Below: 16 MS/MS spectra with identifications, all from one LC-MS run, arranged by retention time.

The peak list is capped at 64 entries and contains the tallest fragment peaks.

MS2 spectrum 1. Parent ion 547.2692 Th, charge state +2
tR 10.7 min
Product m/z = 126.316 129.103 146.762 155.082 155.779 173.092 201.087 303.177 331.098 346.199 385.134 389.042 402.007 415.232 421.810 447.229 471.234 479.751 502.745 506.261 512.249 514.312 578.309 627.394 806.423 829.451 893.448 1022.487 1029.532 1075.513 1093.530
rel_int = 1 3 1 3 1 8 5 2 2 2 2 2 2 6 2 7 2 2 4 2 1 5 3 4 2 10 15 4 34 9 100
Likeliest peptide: AESDIM(ox)KRQ, 99%
Labelled peaks: 173.092 a2, 201.087 b2, 303.177 y2, 346.199 y5²⁺, 385.134 b4-H2O, 415.232 y7-CH4SO²⁺, 447.229 y7²⁺, 502.745 y8-H2O²⁺, 514.312 y4-CH4SO, 578.309 y4, 627.394 y5-CH4SO, 806.423 y6, 829.451 y7-CH4SO, 893.448 y7, 1022.487 y8, 1093.530 parent

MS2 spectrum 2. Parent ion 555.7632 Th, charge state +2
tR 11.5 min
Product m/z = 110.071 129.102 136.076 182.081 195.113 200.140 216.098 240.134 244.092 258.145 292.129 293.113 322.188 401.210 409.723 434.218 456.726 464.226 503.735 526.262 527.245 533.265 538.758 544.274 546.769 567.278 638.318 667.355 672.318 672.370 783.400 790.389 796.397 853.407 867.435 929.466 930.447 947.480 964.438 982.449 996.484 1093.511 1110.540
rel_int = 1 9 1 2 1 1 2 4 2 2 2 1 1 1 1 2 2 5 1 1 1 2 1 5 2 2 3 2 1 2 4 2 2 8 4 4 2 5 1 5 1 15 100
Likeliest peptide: NEAENKRSY, 90%
Labelled peaks: 136.076 Y immonium, 182.081 y1, 216.098 a2, 244.092 b2, 434.218 y7²⁺, 667.355 y5, 796.397 y6, 867.435 y7, 996.484 y8
Looks chimeric with: KESQAKEQY, 2+, precursor 555.78. Ions: 258.145 b2, 544.274 b5, 567.278 y4, 638.318 y5, 672.370 b6, 853.407 y7, 929.466 b8, 982.449 y8

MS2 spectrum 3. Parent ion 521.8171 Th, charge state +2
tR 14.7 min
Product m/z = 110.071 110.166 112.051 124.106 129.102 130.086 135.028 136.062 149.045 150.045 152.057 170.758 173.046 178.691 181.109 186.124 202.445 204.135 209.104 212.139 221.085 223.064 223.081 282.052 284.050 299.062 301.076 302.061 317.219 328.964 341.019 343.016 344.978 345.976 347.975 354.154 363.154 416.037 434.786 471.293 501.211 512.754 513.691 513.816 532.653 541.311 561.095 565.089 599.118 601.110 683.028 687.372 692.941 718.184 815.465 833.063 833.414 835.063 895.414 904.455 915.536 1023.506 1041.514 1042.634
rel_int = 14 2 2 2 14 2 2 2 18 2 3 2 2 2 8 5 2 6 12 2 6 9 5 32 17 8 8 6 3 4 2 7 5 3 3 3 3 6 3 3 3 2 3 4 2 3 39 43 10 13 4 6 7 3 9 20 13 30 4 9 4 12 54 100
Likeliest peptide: KVKDTPGLGK, 90%
Labelled peaks: 129.102 y1-H2O, 130.086 y1-NH3, 186.124 y2-H2O, 204.135 y2, 317.219 y3, 471.293 b4, 687.372 y7, 815.465 y8, 1042.634 parent

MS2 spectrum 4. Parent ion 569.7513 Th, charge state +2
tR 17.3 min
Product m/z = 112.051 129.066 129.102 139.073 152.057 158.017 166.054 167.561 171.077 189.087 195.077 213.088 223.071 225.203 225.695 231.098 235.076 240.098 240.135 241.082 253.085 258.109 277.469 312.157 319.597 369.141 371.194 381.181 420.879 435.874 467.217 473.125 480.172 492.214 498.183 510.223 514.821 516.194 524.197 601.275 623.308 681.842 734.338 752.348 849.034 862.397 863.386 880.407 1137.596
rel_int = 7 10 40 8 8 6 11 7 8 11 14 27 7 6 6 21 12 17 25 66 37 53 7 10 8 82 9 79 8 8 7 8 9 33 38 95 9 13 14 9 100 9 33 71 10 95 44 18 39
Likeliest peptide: EEQELEKSM(ox), 99%
Labelled peaks: 166.054 y1, 189.087 y2-CH4SO, 231.098 a2, 235.076 y2-H2O, 240.098 internal EQ-H2O, 241.082 b2-H2O, 253.085 y2, 258.109 internal EQ, 312.157 y5²⁺, 369.141 b3-H2O, 371.194 internal QEL, 381.181 y3, 492.214 y4-H2O, 498.183 b4-H2O, 510.223 y4, 516.194 b4, 623.308 y5, 734.338 y6-H2O, 752.348 y6, 862.397 y7-H2O, 863.386 y7-NH3, 880.407 y7

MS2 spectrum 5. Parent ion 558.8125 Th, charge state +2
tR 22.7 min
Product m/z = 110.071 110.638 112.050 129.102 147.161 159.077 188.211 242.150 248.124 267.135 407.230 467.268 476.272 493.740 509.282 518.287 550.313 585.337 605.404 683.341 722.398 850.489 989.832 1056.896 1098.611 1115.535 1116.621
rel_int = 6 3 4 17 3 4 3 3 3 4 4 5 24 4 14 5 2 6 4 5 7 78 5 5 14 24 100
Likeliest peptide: REVVTHKTF, 95%
Labelled peaks: 110.071 H immonium, 267.135 y2, 407.230 y7-H2O²⁺, 467.268 b4-NH3, 476.272 b8²⁺, 585.337 b5, 722.398 b6, 850.489 b7, 1116.621 parent

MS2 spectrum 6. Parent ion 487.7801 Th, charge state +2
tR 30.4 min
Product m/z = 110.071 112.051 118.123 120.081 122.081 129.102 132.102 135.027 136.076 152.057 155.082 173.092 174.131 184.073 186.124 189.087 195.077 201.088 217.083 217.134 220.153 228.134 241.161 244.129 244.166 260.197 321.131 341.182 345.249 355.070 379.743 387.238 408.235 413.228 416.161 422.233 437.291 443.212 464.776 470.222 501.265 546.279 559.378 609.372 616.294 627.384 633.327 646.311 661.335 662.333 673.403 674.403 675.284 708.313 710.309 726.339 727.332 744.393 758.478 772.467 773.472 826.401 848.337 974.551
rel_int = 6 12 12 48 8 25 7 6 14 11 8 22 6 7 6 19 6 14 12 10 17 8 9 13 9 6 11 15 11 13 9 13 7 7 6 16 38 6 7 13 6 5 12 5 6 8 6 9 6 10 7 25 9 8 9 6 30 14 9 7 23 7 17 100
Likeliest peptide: SEGKVDKVL, 90%
Labelled peaks: 132.102 y1, 189.087 a2, 217.083 b2, 379.743 y7²⁺, 413.228 b8-H2O²⁺, 422.233 b8²⁺, 501.265 b5, 616.294 b6, 744.393 b7, 758.478 y7, 974.551 parent

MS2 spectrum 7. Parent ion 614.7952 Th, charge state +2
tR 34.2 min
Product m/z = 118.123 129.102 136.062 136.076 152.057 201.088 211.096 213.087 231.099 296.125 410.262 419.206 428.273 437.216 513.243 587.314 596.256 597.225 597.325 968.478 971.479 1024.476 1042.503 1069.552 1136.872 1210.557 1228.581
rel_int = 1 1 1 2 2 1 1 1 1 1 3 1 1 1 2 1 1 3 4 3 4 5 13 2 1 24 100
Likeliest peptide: QENQDPRRW, 90%
Labelled peaks: 597.225 b5-H2O, 597.325 y4-NH3, 971.479 y7, 1024.476 b8, 1228.581 parent

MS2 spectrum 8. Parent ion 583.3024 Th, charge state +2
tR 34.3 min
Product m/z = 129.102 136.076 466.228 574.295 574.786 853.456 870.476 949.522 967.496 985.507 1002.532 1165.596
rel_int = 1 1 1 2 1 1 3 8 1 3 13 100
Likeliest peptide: SEVRRIENY, 90%
Labelled peaks: 136.076 Y immonium, 574.295 parent-H2O²⁺, 574.786 parent-NH3²⁺, 853.456 b7-NH3, 870.476 b7, 949.522 y7, 967.496 b8-NH3, 1165.596 parent

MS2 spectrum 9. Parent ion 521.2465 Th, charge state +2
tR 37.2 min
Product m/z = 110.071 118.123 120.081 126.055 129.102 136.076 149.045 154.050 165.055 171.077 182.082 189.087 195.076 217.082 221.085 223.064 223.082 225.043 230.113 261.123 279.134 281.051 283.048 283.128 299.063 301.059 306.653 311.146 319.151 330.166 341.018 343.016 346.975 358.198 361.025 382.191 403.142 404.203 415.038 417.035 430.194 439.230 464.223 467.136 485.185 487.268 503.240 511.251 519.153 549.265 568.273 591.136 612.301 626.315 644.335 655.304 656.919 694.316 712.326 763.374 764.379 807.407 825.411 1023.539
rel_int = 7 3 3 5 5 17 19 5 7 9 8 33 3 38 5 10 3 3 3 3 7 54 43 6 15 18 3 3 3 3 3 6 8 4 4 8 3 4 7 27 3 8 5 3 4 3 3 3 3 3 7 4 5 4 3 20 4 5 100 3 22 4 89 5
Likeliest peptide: SELGSETRY, 99%
Labelled peaks: 136.076 Y immonium, 182.082 y1, 189.087 a2, 217.082 b2, 319.151 y5-H2O²⁺, 330.166 b3, 404.203 y7-H2O²⁺, 439.230 y3, 568.273 y4, 655.304 y5, 694.316 y6-H2O, 712.326 y6, 807.407 y7-H2O, 825.411 y7

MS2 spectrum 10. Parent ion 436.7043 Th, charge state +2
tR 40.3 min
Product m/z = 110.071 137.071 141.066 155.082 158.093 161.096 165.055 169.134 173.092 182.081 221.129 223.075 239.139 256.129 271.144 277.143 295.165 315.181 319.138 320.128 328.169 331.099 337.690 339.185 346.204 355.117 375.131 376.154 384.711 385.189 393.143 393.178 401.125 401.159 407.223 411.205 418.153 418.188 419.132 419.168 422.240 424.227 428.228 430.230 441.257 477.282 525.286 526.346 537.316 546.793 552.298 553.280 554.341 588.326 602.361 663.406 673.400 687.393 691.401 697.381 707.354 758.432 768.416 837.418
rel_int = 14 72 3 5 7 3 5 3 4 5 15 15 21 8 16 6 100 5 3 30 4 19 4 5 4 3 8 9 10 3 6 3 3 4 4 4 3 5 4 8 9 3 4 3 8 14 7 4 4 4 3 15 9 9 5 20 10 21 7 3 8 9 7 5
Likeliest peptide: MPVGPAPGM(ox), 90%
Labelled peaks: 223.075 y2, 256.129 y3-CH4SO, 320.128 y3, 328.169 b3, 385.189 b4, 525.286 a6, 553.280 b6, 707.354 b8

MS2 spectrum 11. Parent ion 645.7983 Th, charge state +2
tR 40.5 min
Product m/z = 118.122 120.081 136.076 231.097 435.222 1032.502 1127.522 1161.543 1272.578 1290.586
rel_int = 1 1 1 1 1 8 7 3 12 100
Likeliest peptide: EEYRNRNFY, 90%
Labelled peaks: 120.081 F immonium, 136.076 Y immonium, 231.097 a2, 435.222 y6²⁺, 1032.502 y7, 1161.543 y8, 1290.586 parent

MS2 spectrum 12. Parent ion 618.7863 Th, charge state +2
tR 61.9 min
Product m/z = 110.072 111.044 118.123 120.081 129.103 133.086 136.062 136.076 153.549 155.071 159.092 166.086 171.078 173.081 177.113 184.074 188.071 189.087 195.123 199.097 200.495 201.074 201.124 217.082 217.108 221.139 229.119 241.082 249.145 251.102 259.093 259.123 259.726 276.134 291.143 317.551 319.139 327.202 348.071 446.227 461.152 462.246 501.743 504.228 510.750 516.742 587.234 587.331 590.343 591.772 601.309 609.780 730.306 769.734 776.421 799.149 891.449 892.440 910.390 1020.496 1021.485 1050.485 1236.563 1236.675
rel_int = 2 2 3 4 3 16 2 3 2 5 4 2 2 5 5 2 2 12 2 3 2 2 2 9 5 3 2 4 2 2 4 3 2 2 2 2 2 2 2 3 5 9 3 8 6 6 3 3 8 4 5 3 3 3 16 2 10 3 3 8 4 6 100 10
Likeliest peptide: SEEDWKTRW, 99%
Labelled peaks: 159.092 W immonium, 189.087 a2, 217.082 b2, 446.227 y6²⁺, 461.152 b4, 462.246 y3, 501.743 y7-H2O²⁺, 510.750 y7²⁺, 516.742 b8²⁺, 590.343 y4, 609.780 parent-H2O²⁺, 776.421 y5, 891.449 y6, 1020.496 y7, 1236.563 parent

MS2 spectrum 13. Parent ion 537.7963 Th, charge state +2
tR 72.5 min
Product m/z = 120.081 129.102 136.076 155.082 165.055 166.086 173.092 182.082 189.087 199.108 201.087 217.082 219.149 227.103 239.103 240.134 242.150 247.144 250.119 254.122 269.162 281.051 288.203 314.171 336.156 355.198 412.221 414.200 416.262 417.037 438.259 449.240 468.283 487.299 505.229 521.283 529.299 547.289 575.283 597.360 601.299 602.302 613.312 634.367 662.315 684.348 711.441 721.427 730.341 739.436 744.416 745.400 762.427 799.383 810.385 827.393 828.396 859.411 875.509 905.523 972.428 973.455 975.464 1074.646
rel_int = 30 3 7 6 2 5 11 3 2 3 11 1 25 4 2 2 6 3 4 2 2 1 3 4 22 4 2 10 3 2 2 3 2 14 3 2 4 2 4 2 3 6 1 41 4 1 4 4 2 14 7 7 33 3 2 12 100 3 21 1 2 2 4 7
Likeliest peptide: KEASLPLPGY, 99%
Labelled peaks: 136.076 Y immonium, 182.082 y1, 239.103 y2, 240.134 b2-H2O, 336.156 y3, 449.240 y4, 529.299 b5, 711.441 a7, 721.427 b7-H2O, 739.436 b7
Looks chimeric with: AEIQFAQRL, 2+, precursor 538.30. Ions: 201.087 b2, 288.203 y2, 314.171 b3, 416.262 y3, 487.299 y4, 634.367 y5, 762.427 y6, 875.509 y7

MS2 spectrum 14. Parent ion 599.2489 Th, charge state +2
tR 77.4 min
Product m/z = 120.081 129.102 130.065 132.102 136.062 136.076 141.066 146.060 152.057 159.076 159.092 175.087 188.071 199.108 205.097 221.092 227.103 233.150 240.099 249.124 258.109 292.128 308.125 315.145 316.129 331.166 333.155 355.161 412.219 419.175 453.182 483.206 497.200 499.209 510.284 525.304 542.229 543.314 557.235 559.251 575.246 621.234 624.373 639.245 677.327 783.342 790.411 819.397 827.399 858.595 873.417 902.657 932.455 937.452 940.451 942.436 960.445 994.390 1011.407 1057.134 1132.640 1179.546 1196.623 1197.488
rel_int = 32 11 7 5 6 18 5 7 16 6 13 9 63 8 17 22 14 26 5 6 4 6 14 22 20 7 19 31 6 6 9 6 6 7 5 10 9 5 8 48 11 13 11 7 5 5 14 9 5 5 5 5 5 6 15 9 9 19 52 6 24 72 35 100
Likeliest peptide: GEFTGM(ox)PEQW, 90%
Labelled peaks: 120.081 F immonium, 159.076 a2, 159.092 W immonium, 205.097 y1, 315.145 y2-H2O, 316.129 b3-H2O, 333.155 y2, 355.161 internal PEQ, 453.182 internal FTGM(ox), 542.229 y4-NH3, 559.251 y4, 575.246 b6-CH4SO, 621.234 b6-H2O, 639.245 b6, 994.390 y8-NH3, 1197.488 parent

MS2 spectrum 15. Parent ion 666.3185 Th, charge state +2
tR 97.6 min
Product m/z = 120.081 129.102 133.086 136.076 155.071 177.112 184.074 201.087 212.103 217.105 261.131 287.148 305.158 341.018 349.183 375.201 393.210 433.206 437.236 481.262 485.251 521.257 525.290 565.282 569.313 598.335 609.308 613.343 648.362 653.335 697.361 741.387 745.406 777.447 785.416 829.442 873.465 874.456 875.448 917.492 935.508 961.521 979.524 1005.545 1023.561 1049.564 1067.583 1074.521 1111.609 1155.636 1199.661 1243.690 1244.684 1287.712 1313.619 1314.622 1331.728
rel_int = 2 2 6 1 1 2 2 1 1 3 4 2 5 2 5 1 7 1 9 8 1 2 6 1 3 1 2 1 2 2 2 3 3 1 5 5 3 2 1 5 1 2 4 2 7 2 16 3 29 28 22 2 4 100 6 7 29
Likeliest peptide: QEAEEFLYRF, 90%
Labelled peaks: 120.081 F immonium, 136.076 Y immonium, 305.158 y2-NH3, 485.251 y3, 598.335 y4, 745.406 y5, 874.456 y6, 1074.521 y8

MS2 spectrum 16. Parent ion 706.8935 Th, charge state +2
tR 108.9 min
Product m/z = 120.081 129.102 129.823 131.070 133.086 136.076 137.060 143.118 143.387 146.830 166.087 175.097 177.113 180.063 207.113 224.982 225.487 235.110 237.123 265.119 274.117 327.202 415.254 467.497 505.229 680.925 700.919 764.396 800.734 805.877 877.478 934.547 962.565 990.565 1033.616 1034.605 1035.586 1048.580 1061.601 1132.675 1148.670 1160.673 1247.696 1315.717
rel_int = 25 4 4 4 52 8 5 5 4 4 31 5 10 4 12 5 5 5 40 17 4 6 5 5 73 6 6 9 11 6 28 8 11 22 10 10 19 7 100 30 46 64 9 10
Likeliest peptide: TYITERIIAVSF, 99%
Labelled peaks: 120.081 F immonium, 136.076 Y immonium, 166.087 y1, 235.110 y2-H2O, 237.123 a2, 265.119 b2, 764.396 b6, 877.478 b7, 962.565 a8, 990.565 b8, 1035.586 y9, 1061.601 b9, 1132.675 a10, 1148.670 y10, 1160.673 b10, 1247.696 b11

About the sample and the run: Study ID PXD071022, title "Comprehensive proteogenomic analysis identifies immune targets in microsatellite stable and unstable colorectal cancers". Species: Homo sapiens. Recorded for this sample: material: primary tumor tissue (sigmoid colon); clinical group: colon adenocarcinoma; extract: HLA class I peptides (W6/32 immunoprecipitation). Peptides analyzed as is, no protease digest. Acquisition was done on Orbitrap Ascend.